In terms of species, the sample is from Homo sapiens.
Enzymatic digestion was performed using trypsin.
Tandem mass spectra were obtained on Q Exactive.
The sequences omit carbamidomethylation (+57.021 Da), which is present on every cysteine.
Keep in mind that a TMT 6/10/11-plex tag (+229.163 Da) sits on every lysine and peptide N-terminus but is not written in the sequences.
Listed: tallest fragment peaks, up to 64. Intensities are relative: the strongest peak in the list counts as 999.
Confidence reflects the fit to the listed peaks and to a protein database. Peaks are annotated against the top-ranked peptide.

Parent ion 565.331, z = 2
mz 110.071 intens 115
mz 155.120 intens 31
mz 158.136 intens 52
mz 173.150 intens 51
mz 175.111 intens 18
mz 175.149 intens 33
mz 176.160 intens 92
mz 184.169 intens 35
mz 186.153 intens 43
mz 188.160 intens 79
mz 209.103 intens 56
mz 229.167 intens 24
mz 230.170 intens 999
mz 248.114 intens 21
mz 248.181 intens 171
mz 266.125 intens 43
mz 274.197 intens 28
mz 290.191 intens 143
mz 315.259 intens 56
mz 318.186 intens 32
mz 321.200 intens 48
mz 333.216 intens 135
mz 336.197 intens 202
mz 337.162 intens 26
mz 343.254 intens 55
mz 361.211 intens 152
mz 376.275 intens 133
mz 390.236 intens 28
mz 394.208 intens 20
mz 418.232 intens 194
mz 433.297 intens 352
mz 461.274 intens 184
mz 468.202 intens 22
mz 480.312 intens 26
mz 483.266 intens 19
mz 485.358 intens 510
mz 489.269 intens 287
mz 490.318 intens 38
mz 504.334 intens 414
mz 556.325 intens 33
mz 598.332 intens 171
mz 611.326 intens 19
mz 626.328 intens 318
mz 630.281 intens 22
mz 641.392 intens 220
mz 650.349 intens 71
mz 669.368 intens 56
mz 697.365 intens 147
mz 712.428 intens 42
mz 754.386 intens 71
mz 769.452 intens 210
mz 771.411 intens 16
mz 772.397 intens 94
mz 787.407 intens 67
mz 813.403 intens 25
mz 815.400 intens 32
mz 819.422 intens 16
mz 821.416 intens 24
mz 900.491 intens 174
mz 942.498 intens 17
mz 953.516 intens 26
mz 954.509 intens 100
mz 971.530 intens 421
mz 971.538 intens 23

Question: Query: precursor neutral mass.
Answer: 1128.647 Da = 2 × (m/z − 1.00728).

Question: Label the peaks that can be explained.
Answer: 110.071: imm. H, 209.103: int. AH, 230.170: whole tag, 266.125: int. GAH, 321.200: y4^2, 333.216: a1, 337.162: int. GAHA, 361.211: b1, 376.275: y1, 390.236: a2, 418.232: b2, 433.297: y2, 461.274: a3, 489.269: b3, 504.334: y3, 556.325: p-18^2, 598.332: a4, 626.328: b4, 641.392: y4, 669.368: a5, 697.365: b5, 712.428: y5, 754.386: b6, 769.452: y6

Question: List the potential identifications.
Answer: MGAHAGK
Posterior probability: 0.99
Lower-ranked matches: none found

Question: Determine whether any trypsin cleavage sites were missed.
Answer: No site was missed.

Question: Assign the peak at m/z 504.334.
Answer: m/z 504.334 is assigned as y3, that is, the last 3 residues (AGK), charge 1+.